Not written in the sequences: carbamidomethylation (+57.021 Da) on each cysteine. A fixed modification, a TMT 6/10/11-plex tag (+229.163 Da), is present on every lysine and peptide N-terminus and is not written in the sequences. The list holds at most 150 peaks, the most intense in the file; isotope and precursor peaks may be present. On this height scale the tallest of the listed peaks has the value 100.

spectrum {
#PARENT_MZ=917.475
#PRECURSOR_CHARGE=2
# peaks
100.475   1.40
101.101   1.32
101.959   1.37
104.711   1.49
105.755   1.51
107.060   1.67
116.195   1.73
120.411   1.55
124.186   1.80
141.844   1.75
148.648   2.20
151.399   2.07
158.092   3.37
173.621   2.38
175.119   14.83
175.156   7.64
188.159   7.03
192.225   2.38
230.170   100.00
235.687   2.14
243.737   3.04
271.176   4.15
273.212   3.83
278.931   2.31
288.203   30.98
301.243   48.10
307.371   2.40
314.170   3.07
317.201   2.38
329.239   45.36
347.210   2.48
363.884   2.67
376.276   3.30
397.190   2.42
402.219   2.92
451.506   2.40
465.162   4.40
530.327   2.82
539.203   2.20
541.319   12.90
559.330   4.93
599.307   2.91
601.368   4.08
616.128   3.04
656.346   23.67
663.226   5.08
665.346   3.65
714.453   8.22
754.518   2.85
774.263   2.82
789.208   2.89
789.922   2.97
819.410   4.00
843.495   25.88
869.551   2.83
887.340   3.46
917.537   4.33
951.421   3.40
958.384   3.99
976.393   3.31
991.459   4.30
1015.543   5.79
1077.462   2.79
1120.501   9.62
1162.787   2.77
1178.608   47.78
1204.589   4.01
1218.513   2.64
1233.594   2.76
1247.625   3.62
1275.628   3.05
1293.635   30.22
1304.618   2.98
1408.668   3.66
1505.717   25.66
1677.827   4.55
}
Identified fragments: 158.092 (y1-17); 175.119 (y1); 230.170 (whole tag); 271.176 (y2-17); 288.203 (y2); 301.243 (a1); 314.170 (EIA internal); 329.239 (b1); 465.162 (YGDE internal); 530.327 (y4); 541.319 (b3); 601.368 (y5); 656.346 (b4); 663.226 (PDN[Deamidated]YGD internal); 714.453 (y6); 819.410 (b5); 843.495 (y7); 991.459 (b7); 1015.543 (y9); 1120.501 (b8); 1178.608 (y10); 1233.594 (b9); 1275.628 (y11-18); 1293.635 (y11); 1304.618 (b10); 1408.668 (y12); 1505.717 (y13)
Putative peptide: VPDN[Deamidated]YGDEIAIELR
Confidence in the match: 99%
Close rivals: none
PTMs: deamidation on N4
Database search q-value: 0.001
Species: Mus musculus
Order taken from the database: G6-D7, I11-E12

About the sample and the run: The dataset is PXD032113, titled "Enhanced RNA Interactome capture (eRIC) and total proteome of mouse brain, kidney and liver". The sample comes from Mus musculus. The protease used was trypsin. MS/MS acquired on Orbitrap Fusion Lumos.